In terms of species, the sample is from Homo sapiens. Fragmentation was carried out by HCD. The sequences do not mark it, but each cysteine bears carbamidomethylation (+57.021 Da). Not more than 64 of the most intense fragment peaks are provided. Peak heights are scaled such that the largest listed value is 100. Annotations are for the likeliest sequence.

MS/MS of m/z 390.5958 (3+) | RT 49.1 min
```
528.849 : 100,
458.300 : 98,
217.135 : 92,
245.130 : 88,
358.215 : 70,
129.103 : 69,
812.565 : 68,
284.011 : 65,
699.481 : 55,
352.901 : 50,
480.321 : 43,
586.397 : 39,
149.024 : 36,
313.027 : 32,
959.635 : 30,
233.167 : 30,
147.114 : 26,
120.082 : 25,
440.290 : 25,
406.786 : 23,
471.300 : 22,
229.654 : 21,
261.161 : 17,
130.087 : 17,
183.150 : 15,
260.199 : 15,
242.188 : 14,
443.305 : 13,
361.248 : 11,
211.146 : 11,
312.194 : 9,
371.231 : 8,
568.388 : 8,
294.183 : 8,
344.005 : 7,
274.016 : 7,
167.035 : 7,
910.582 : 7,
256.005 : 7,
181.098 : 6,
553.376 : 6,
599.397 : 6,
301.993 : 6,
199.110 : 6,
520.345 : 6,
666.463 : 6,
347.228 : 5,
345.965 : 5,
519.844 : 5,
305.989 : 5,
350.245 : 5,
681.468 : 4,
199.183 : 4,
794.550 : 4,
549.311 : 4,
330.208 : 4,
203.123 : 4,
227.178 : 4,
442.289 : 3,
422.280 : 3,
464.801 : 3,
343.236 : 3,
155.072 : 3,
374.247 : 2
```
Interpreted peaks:
mz,ion
147.114,y1+ +K
260.199,y2+ +L
361.248,y3+ +T
458.300,y4+ +P
229.654,y4++
586.397,y5+ +K
699.481,y6+ +L
350.245,y6++
812.565,y7+ +L
406.786,y7++
959.635,y8+ +F
480.321,y8++
528.849,y9++ +P
352.901,y9+++
211.146,b2+ +LP
358.215,b3+ +F
471.300,b4+ +L
910.582,b8+
129.103,y1-H2O+
130.087,y1-NH3+
242.188,y2-H2O+
343.236,y3-H2O+
440.290,y4-H2O+
568.388,y5-H2O+
681.468,y6-H2O+
794.550,y7-H2O+
519.844,y9-H2O++
183.150,a2+
443.305,a4+
181.098,int. PT-H2O
199.110,int. PT
199.183,int. LL-CO
217.135,int. PF-CO
227.178,int. LL
233.167,int. FL-CO
245.130,int. PF
261.161,int. FL
294.183,int. PTL-H2O
312.194,int. PTL
374.247,int. FLL
599.397,int. PFLLK
120.082,imm. F
520.345,y9-H2O++ isotope
Suggested sequence: LPFLLKPTLK
ID confidence: tentative
Other possibilities: LPFILKPTLK - tentative
Mass alone cannot separate the I and L versions.